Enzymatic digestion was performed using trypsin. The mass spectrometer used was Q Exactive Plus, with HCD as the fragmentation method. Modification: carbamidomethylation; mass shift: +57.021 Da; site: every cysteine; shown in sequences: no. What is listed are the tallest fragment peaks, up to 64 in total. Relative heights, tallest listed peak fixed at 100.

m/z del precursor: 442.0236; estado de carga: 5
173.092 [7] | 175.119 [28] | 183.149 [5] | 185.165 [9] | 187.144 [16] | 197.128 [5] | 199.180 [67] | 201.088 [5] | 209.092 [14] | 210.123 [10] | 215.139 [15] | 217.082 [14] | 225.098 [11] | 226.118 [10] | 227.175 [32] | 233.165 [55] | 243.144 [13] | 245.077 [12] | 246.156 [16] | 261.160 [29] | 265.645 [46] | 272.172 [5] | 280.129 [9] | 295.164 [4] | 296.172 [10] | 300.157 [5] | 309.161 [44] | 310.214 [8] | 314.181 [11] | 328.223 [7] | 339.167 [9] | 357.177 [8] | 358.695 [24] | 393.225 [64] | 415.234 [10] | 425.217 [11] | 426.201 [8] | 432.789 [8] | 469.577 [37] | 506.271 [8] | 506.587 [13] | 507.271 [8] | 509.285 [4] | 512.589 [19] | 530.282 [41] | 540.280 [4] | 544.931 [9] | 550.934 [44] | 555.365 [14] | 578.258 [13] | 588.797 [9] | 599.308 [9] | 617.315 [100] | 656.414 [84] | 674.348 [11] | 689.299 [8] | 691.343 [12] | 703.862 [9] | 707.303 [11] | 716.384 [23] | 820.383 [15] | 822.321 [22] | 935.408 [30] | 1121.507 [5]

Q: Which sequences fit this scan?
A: NKAELDEYREELVSHFAR
P(correct): 0.99

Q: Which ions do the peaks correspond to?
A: 173.092 AE-CO internal, 175.119 y1, 201.088 AE internal, 217.082 DE-CO internal, 225.098 SH internal, 226.118 b2-NH3, 243.144 b2, 245.077 DE internal, 246.156 y2, 265.645 y4++, 296.172 b3-H2O, 300.157 y5-H2O++, 309.161 y5++, 314.181 b3, 358.695 y6++, 393.225 y3, 415.234 y7++, 425.217 b4-H2O, 426.201 b4-NH3, 469.577 y11+++, 512.589 y12+++, 530.282 y4, 550.934 y13+++, 578.258 EYRE internal, 599.308 y5-H2O, 617.315 y5, 703.862 y11++, 716.384 y6